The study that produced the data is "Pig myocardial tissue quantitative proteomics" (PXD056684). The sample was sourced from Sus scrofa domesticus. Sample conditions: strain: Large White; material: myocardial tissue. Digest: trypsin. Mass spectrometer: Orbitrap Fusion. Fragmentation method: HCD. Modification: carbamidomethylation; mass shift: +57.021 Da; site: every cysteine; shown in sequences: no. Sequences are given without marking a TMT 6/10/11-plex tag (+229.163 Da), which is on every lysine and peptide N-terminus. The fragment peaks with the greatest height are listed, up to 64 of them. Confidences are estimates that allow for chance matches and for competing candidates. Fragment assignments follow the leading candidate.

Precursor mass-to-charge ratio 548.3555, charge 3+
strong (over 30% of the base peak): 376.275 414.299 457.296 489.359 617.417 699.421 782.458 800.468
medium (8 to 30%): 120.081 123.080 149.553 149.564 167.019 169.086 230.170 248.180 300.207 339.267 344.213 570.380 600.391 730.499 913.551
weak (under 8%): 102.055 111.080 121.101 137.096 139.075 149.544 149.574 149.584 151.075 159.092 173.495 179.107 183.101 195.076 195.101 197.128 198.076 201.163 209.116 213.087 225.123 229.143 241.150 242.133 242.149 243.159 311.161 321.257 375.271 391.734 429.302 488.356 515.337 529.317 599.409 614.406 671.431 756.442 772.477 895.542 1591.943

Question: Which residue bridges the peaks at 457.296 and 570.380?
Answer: Measured gap 113.084 versus residue mass 113.084: a match to leucine or isoleucine (L/I).

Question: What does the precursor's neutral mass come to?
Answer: M = (m/z − 1.00728) × 3 = 1642.045 Da.

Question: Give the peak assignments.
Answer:
- 376.275: y1 +K
- 489.359: y2 +I
- 617.417: y3 +Q
- 730.499: y4 +L
- 344.213: b1 +N
- 457.296: b2 +I
- 570.380: b3 +L
- 699.421: b4 +E
- 800.468: b5 +T
- 913.551: b6 +L
- 599.409: y3-H2O
- 600.391: y3-NH3
- 782.458: b5-H2O
- 895.542: b6-H2O
- 429.302: a2
- 671.431: a4
- 772.477: a5
- 242.149: int. LQ
- 102.055: imm E
- 230.170: whole tag

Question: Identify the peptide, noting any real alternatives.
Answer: NILETLLQIK
Probability: 99%

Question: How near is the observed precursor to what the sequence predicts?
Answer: Against the calculated m/z of 548.3551, the error is +0.7 ppm.

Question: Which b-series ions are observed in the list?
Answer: b1, b2, b3, b4, b5 and b6.

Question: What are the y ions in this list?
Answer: y1, y2, y3 and y4.

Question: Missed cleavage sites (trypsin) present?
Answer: It has none.